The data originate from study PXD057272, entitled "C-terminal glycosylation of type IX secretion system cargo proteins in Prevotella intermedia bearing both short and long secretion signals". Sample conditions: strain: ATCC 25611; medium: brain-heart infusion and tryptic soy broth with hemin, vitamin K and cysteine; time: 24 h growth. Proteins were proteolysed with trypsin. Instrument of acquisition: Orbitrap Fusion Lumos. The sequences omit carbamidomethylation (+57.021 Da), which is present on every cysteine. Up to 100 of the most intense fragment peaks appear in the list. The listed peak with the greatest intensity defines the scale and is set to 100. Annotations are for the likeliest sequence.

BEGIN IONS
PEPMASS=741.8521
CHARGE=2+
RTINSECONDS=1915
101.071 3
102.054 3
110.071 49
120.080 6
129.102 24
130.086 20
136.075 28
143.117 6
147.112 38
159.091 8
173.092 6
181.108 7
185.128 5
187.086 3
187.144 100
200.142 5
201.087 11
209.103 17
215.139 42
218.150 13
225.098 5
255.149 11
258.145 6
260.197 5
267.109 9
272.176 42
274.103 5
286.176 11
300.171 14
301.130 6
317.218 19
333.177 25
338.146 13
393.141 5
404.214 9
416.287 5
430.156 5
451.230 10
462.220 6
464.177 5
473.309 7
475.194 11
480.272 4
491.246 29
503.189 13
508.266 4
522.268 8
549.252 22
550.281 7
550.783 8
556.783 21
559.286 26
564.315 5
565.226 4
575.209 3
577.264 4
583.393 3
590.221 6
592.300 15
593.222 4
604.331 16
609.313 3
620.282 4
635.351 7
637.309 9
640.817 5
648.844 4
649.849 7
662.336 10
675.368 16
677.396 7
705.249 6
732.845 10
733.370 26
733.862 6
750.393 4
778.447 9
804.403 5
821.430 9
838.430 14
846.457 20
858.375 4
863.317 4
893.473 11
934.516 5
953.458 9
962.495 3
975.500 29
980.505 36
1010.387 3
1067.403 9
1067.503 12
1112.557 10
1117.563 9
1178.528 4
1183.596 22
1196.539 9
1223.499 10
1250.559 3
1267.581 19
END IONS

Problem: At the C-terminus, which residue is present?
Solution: Lysine, written K.

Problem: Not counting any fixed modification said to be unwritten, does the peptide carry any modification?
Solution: Modifications to report: none.

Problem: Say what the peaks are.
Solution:
| m/z | ion |
|---|---|
| 147.112 | y_1+ +K |
| 260.197 | y_2+ +I |
| 317.218 | y_3+ +G |
| 416.287 | y_4+ +V |
| 473.309 | y_5+ +G |
| 677.396 | y_7+ +GF |
| 778.447 | y_8+ +T |
| 893.473 | y_9+ +D |
| 980.505 | y_10+ +S |
| 1117.563 | y_11+ +H |
| 559.286 | y_11++ |
| 640.817 | y_12++ +Y |
| 503.189 | b_4+ |
| 590.221 | b_5+ +S |
| 705.249 | b_6+ +D |
| 863.317 | b_8+ +TG |
| 1010.387 | b_9+ +F |
| 1067.403 | b_10+ +G |
| 1223.499 | b_12+ +VG |
| 129.102 | y_1-H2O+ |
| 130.086 | y_1-NH3+ |
| 962.495 | y_10-H2O+ |
| 550.281 | y_11-H2O++ |
| 475.194 | a_4+ |
| 732.845 | precursor-H2O++ |
| 274.103 | int. DTG |
| 110.071 | imm. H |
| 120.080 | imm. F |
| 136.075 | imm. Y |
| 550.783 | y_11-H2O++ isotope |

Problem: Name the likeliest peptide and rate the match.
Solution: DSYHSDTGFGVGIK [good, 90%]
Probable co-eluting peptide: WIAHEIAISEGEK, 2+, precursor 741.88. Ions: b_2+ 300.171, y_3+ 333.177, y_4+ 462.220, b_4+ 508.266, y_5+ 549.252, b_5+ 637.309, y_6+ 662.336, y_7+ 733.370, b_6+ 750.393, b_7+ 821.430, y_8+ 846.457, b_8+ 934.516, y_9+ 975.500, y_10+ 1112.557, y_11+ 1183.596